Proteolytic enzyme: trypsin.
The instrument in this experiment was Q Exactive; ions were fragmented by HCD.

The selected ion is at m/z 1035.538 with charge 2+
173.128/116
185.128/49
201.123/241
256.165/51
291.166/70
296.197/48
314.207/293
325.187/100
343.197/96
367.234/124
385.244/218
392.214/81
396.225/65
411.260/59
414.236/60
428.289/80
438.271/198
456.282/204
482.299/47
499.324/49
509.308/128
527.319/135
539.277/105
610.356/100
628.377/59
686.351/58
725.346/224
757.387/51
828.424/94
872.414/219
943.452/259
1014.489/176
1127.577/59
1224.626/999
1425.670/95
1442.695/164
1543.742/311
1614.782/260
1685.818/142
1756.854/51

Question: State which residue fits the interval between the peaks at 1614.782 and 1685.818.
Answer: Between the peaks lies a gap of 71.036, matching alanine (A), for which the residue mass is 71.037.

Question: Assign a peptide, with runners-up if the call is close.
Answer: {"SLLAAATW[Dioxidation]PLAAFGEFTSGK": "90%"}

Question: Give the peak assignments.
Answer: 173.128 is a2 | 185.128 is internal-LA | 201.123 is b2 | 256.165 is internal-LAA | 291.166 is y3 | 296.197 is b3-H2O | 314.207 is b3 | 367.234 is b4-H2O | 385.244 is b4 | 392.214 is y4 | 428.289 is a5 | 438.271 is b5-H2O | 456.282 is b5 | 499.324 is a6 | 509.308 is b6-H2O | 527.319 is b6 | 539.277 is y5 | 610.356 is b7-H2O | 725.346 is y7 | 828.424 is b8-H2O | 872.414 is y8 | 943.452 is y9 | 1014.489 is y10 | 1127.577 is y11 | 1224.626 is y12 | 1425.670 is y13-NH3 | 1442.695 is y13 | 1543.742 is y14 | 1614.782 is y15 | 1685.818 is y16 | 1756.854 is y17

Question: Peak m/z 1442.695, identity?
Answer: The peak at m/z 1442.695 is y13: the last 13 residues (WPLAAFGEFTSGK), charge 1+.

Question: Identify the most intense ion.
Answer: Assignment for m/z 1224.626: y12, i.e. the last 12 residues (PLAAFGEFTSGK), charge 1+.